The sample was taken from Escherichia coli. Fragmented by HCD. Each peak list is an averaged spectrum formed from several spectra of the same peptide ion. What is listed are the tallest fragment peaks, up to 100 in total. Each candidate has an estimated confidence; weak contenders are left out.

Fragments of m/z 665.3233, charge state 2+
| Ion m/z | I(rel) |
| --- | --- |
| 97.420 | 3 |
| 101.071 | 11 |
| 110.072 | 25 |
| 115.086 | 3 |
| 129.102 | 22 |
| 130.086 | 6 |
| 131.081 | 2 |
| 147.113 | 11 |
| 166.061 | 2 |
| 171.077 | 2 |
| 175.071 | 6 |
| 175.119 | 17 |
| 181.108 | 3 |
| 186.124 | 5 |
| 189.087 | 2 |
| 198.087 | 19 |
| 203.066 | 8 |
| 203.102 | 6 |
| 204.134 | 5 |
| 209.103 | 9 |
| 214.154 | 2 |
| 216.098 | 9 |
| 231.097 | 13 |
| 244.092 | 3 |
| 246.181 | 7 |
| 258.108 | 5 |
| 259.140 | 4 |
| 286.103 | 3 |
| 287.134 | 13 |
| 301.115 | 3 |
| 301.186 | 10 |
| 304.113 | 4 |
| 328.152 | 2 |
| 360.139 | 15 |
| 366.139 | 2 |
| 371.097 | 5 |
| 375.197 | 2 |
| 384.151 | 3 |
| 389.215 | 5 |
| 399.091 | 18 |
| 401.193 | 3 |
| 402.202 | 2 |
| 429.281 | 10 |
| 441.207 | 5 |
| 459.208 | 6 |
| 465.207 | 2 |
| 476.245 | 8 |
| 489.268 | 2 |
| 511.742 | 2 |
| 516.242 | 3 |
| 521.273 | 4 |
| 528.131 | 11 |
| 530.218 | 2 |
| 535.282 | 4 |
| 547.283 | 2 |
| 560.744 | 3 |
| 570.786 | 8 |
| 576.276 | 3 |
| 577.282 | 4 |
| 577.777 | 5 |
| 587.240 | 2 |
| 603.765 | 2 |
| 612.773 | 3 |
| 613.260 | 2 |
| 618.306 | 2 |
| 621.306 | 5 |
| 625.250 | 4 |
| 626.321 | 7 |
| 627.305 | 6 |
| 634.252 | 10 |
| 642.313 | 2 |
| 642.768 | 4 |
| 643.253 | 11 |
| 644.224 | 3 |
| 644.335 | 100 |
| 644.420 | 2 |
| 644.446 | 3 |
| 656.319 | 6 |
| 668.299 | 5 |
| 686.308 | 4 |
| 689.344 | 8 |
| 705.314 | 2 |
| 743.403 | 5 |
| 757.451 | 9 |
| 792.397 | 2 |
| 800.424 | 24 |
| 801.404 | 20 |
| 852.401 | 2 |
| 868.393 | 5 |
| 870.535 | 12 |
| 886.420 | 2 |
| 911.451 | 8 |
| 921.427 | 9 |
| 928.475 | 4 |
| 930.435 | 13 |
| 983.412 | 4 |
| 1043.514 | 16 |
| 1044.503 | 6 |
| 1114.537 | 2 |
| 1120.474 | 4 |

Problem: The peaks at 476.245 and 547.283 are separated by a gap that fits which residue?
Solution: Peak-to-peak difference 71.038; matches alanine (A), residue mass 71.037.

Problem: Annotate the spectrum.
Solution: y1 = 147.113 | y2 = 204.134 | y4 = 389.215 | y5 = 476.245 | y6 = 547.283 | y7 = 644.335 | y8 = 743.403 | y9 = 800.424 | y10 = 928.475 | y11 = 1043.514 | y12 = 1114.537 | b3 = 216.098 | b4 = 287.134 | b6 = 530.218 | b7 = 587.240 | b8 = 686.308 | y1-H2O = 129.102 | y1-NH3 = 130.086 | y2-H2O = 186.124 | y7-H2O = 626.321 | y7-NH3 = 627.305 | y10-NH3 = 911.451 | b3-H2O = 198.087 | b5-H2O = 384.151 | b8-H2O = 668.299 | a4 = 259.140 | parent-H2O++ = 656.319 | internal-AAD = 258.108 | internal-DQG = 301.115 | internal-PASGQ = 441.207 | Imm-Q = 101.071 | y11 isotope = 1044.503

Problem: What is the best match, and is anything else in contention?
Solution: GSAADQGVPASGQGK, very strong, 99%

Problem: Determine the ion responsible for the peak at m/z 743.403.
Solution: m/z 743.403 is labelled y8, which refers to the last 8 residues (VPASGQGK), charge 1+.

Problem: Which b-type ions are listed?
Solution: b3, b4, b6, b7 and b8.